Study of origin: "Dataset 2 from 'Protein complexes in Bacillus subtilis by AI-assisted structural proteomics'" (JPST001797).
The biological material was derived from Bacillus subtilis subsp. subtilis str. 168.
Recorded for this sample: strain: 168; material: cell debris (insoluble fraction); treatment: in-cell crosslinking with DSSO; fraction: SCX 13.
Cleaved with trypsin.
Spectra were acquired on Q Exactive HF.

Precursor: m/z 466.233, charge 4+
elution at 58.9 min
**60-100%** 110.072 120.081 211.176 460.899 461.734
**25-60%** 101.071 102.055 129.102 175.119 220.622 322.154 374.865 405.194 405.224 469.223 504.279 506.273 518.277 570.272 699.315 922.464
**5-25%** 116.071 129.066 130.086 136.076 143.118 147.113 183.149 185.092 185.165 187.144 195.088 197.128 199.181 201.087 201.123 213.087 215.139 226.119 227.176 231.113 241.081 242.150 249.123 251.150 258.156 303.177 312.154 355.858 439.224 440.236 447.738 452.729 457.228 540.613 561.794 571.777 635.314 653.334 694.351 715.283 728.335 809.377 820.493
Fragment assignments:
175.119: y1
322.154: y2
469.223: y3
570.272: y4
699.315: y5
694.351: b6
809.377: b7
405.194: b7 2+
922.464: b8
461.734: b8 2+
518.277: b9 2+
258.156: y2-CH4SO
405.224: y3-CH4SO
506.273: y4-CH4SO
635.314: y5-CH4SO
226.119: b2-H2O
452.729: b8-H2O 2+
101.071: immonium Q
102.055: immonium E
110.072: immonium H
120.081: immonium F
First choice: DKHLAEDLLQETFM[Oxidation]R (0.99)
Modified residues: oxidation on M14
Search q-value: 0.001
From protein: ECF RNA polymerase sigma factor SigM (sigM, O07582)
Species: Bacillus subtilis
Order taken from the database: D1-E6